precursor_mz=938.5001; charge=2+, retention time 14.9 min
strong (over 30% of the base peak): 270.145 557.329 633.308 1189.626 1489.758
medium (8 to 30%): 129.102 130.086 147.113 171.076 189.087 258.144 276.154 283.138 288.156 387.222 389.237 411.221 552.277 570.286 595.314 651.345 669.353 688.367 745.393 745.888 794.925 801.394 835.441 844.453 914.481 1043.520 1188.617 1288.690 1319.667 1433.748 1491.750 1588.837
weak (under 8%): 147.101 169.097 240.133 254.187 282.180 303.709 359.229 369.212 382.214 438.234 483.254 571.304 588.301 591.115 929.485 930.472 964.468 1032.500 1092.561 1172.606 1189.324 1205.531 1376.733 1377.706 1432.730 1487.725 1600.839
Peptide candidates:
1. STVVGGSVPKEFMPAIEK (99%)
Elemental formula: C84H138N20O26S
Monoisotopic mass: 1874.9812 Da
Share of listed intensity explained: 78%
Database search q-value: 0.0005
Observed mass: 1874.986 Da
Order not fixed by the main ion series: S1-T2, G6-S7, P14-A15
Peak annotations: y1-H2O = 129.102, y1-NH3 = 130.086, y1 = 147.113, internal PA = 169.097, b2-H2O = 171.076, b2 = 189.087, y2-H2O = 258.144, b3-H2O = 270.145, y2 = 276.154, internal PAI = 282.180, b3 = 288.156, a4 = 359.229, b4-H2O = 369.212, b4 = 387.222, y3 = 389.237, internal PAIE = 411.221, b6-H2O = 483.254, y5 = 557.329, b7-H2O = 570.286, b7 = 588.301, y10++ = 595.314, internal PKEFM = 633.308, b8-H2O = 669.353, y6 = 688.367, y14++ = 745.393, y14++ iso1 = 745.888, y15++ = 794.925, y7 = 835.441, y16++ = 844.453, p-H2O++ = 929.485, y8 = 964.468, y9 = 1092.561, y10-NH3 = 1172.606, b12 = 1188.617, y10 = 1189.626, y11 = 1288.690, b13 = 1319.667, y13 = 1432.730, y14 = 1489.758, y15 = 1588.837, b16 = 1600.839

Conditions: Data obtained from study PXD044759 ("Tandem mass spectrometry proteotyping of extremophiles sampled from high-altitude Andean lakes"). Cells grown in liquid culture; proteins loaded on SP3 beads, reduced, alkylated and trypsin-digested; peptides analysed by shotgun LC-MS/MS on a Q Exactive HF. Proteins were subjected to digestion with trypsin. Spectra from Q Exactive HF.